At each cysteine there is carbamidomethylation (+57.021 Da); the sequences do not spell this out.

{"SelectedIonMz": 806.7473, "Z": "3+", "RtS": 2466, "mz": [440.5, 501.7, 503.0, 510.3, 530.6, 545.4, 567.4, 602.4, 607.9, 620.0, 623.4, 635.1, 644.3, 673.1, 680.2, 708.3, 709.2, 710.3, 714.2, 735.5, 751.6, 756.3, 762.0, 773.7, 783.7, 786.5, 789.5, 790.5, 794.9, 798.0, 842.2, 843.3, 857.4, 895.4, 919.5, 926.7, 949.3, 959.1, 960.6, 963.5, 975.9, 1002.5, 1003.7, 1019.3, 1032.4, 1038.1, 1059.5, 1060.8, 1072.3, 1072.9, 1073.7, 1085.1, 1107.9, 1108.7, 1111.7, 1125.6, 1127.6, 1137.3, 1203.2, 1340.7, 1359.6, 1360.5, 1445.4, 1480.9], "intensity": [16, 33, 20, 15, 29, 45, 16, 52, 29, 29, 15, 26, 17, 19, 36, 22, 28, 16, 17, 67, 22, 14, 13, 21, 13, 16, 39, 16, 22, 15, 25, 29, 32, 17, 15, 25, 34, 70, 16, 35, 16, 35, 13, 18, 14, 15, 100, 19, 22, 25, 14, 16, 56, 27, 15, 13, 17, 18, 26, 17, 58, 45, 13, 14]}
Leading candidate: ACSAIGAGIAM[+15.9949]IAGVGPGIGQGFAAGK (prob. 90%)
Formula: C104H172N30O32S2 | Monoisotopic mass: 2417.2195 Da | Matched intensity: 38% | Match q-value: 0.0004 | Protein match: ATP synthase subunit c (atpE_2, A0A1F2PFR6) | Taxon: Acetobacterium wieringae
Matched peaks: 501.7 [y11^2]; 503.0 [b5]; 602.4 [b13^2]; 644.3 [y15^2]; 680.2 [b15^2]; 735.5 [y8]; 773.7 [y17^2]; 963.5 [b22^2]; 1002.5 [y11]; 1019.3 [b11]; 1059.5 [y12]; 1072.9 [b24^2]; 1107.9 [b25^2]; 1127.6 [b26-18^2]; 1359.6 [b15]; 1360.5 [b15 isotope]

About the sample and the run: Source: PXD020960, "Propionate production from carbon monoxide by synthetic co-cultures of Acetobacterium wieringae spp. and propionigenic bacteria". Species in the dataset: Acetobacterium wieringae and Anaerotignum neopropionicum DSM 3847. Recorded for this sample: strain: Acetobacterium wieringae strain JM + Anaerotignum neopropionicum DSM 3847; material: cell pellet; treatment: carbon monoxide with 20 mM acetate; medium: basal medium with 1 mM formate, 0.1 g/L yeast extract, 20 mM acetate, CO/N2/CO2 (50:30:20) headspace; time: day 4; extract: SDS lysate, in-gel trypsin digest; fraction: gel slice 2. Proteolysis: trypsin. Measured on LTQ Orbitrap (CID). Fragment masses are of low resolution, good to about 0.5 m/z.